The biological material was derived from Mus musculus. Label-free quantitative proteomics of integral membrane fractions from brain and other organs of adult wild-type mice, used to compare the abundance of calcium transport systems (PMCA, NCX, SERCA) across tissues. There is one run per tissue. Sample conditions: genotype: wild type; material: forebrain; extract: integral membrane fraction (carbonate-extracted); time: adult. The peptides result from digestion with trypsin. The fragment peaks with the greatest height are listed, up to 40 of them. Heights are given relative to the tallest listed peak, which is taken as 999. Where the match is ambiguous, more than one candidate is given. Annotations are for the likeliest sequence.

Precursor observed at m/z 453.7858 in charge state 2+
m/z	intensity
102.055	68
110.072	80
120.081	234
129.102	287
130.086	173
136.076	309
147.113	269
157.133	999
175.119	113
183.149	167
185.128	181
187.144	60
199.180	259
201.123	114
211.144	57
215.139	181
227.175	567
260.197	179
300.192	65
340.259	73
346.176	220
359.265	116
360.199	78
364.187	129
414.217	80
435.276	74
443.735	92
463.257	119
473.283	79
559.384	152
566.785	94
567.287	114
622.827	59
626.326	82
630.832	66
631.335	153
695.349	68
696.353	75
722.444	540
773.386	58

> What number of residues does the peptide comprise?
Residue count: 8.

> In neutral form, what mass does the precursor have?
The neutral mass is 905.557 Da, from (m/z − 1.00728) × 2.

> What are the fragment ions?
a2 (157.13), y6 (722.44), immonium Y (136.08), y1-H2O (129.10), y1 (147.11), IYS-H2O internal (346.18), b2 (185.13), y2 (260.20), y1-NH3 (130.09), y5 (559.38), IYS internal (364.19), YSIV internal (463.26), y3 (359.27), SI internal (201.12), SIV internal (300.19)

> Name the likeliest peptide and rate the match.
AIYSIVLK
Confidence: confident

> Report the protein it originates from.
Muscarinic acetylcholine receptor M3 (Chrm3, Q9ERZ3), residues 362 to 369.

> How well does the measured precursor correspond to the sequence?
Taking 453.7866 as the calculated m/z, the error equals -1.7 ppm.

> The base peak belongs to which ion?
The ion at m/z 157.133 is a2, corresponding to the first 2 residues (AI), charge 1+, minus CO.